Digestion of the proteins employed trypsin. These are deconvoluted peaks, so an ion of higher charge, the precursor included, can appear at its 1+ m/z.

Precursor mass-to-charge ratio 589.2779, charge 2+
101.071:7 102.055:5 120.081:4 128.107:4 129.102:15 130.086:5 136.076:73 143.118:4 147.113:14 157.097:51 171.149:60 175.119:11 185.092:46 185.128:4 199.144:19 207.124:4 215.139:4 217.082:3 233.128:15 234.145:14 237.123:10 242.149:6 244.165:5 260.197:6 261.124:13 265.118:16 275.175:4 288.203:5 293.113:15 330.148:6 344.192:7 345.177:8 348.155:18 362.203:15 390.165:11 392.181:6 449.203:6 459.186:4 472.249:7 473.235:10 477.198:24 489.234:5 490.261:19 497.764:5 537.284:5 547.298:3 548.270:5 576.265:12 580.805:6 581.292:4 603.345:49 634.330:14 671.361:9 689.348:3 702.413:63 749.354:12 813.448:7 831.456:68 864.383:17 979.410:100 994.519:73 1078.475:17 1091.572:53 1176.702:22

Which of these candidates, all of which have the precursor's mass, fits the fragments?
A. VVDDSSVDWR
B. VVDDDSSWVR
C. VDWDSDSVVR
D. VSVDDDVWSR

B = VVDDDSSWVR.

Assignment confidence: 99%
Explained peaks: 171.149 is a2+; 175.119 is y1+; 199.144 is b2+; 547.298 is y4+; 634.330 is y5+; 749.354 is y6+; 864.383 is y7+; 979.410 is y8+; 1078.475 is y9+